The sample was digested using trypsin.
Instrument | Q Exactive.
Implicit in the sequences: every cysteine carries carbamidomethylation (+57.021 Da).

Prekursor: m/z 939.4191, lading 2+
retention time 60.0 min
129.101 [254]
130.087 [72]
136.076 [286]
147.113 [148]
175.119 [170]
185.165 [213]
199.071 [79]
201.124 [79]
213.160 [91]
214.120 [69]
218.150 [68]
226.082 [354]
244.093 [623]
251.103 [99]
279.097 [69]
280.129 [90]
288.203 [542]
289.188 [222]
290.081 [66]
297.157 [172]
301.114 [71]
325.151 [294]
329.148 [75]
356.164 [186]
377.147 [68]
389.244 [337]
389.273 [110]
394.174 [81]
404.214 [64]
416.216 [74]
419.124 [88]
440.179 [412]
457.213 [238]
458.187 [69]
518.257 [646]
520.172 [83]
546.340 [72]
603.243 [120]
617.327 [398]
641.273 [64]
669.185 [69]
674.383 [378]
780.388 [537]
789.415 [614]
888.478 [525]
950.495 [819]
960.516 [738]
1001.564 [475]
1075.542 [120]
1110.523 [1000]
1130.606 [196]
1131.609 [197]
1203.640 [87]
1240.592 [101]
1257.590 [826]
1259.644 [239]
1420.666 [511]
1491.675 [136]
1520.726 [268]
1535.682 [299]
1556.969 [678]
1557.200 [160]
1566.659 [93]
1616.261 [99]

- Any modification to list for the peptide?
  The answer is no.

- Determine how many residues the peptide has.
  Length: 16 residues.

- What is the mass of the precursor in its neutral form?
  (m/z − 1.00728) × 2 = 1876.824 Da.

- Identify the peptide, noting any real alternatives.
  ENVDYFCGLYVNDAAK
Confidence: confident

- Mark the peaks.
  1110.523  y10
1257.590  y11
950.495  y9
518.257  y5
244.093  b2
780.388  y7
1420.666  y12
440.179  b4-H2O
617.327  y6
226.082  b2-H2O
1535.682  y13
325.151  b3-H2O
136.076  imm Y
129.101  y1-H2O
289.188  y3
147.113  y1
603.243  b5-H2O
251.103  internal-DY-CO
201.124  y2-NH3
329.148  internal-NVD
130.087  y1-NH3
301.114  internal-NDA
458.187  b4
214.120  internal-NV
279.097  internal-DY
218.150  y2
404.214  y4

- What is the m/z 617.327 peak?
  m/z 617.327 corresponds to y6, i.e. the last 6 residues (VNDAAK), charge 1+.

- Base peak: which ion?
  Assignment for m/z 1110.523: y10, i.e. the last 10 residues (CGLYVNDAAK), charge 1+.

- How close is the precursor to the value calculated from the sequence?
  The m/z should be 939.4224 in theory, so the error is -3.5 ppm.

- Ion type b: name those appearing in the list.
  b2 and b4.